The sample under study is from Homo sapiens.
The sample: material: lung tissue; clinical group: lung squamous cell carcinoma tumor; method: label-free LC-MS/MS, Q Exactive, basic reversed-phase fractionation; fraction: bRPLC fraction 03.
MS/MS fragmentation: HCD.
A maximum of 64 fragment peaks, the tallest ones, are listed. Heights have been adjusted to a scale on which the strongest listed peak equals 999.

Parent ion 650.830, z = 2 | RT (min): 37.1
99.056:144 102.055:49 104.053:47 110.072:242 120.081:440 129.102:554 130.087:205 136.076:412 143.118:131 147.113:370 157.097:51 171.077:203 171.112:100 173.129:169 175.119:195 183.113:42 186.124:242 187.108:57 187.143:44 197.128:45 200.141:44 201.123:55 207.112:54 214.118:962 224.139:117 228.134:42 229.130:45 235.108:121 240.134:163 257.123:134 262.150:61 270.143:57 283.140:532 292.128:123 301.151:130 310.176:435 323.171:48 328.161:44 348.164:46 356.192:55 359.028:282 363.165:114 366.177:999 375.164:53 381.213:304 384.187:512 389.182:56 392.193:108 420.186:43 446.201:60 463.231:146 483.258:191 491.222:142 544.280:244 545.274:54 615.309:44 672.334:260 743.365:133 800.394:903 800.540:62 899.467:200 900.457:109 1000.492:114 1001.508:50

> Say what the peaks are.
147.11 → y1
310.18 → y2
381.21 → y3
544.28 → y4
615.31 → y5
672.33 → y6
743.37 → y7
800.39 → y8
899.47 → y9
214.12 → b2
301.15 → b3
129.10 → y1-H2O
130.09 → y1-NH3
328.16 → y6-NH3++
283.14 → b3-H2O
384.19 → b4-H2O
483.26 → b5-H2O
186.12 → a2
157.10 → VG internal
173.13 → LS-CO internal
183.11 → LS-H2O internal
201.12 → LS internal
207.11 → AY-CO internal
228.13 → VGA internal
235.11 → AY internal
257.12 → GAGA internal
292.13 → GAY internal
363.17 → AGAY internal
136.08 → imm Y

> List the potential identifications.
[Carbamyl]-GLSTVGAGAYAYK
Certainty: very high
Lower-ranked matches: none close

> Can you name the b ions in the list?
b2 and b3.